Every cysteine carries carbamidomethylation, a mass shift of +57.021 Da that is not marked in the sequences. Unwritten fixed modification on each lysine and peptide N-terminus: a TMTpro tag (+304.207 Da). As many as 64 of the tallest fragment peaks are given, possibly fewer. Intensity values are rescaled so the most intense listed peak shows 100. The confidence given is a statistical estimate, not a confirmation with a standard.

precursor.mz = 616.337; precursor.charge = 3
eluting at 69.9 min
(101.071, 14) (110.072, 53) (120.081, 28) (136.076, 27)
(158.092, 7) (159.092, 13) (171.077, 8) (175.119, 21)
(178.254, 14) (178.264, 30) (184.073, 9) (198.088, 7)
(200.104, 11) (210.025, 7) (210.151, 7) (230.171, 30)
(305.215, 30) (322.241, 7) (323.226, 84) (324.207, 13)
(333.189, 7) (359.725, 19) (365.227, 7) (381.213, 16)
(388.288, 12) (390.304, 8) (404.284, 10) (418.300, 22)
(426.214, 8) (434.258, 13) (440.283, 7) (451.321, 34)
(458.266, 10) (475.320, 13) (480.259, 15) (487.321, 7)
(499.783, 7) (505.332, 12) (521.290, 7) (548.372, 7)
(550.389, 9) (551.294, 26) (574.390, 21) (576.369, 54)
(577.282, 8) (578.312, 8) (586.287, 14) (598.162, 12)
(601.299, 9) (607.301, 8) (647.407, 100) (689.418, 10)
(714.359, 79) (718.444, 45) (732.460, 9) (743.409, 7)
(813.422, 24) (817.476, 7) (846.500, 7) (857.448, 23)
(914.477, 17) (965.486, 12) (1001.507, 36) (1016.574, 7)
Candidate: LSAAAQSTVYAFSAR 99%
Theoretical neutral mass: 1845.9910 Da; Bond coverage: 13 of 14; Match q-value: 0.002; Taxon: Mus musculus; Precursor neutral mass: 1845.989 Da; Stretches of unproven order: S13-A14
Assigned peaks: 101.071 [imm Q], 120.081 [imm F], 136.076 [imm Y], 158.092 [y1-NH3], 175.119 [y1], 200.104 [int(AQ)], 305.215 [intact tag], 333.189 [y3], 390.304 [a1], 418.300 [b1], 480.259 [y4], 487.321 [b2-H2O], 505.332 [b2], 548.372 [a3], 551.294 [y5], 576.369 [b3], 647.407 [b4], 714.359 [y6], 718.444 [b5], 813.422 [y7], 846.500 [b6], 914.477 [y8], 1001.507 [y9], 1016.574 [b8-H2O]

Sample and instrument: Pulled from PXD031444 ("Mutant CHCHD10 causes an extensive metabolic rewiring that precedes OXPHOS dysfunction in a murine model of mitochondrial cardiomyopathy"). The biological source of the sample is Mus musculus. Conditions of this sample: material: heart. Proteolysis: trypsin. Measured on Orbitrap Fusion Lumos (HCD).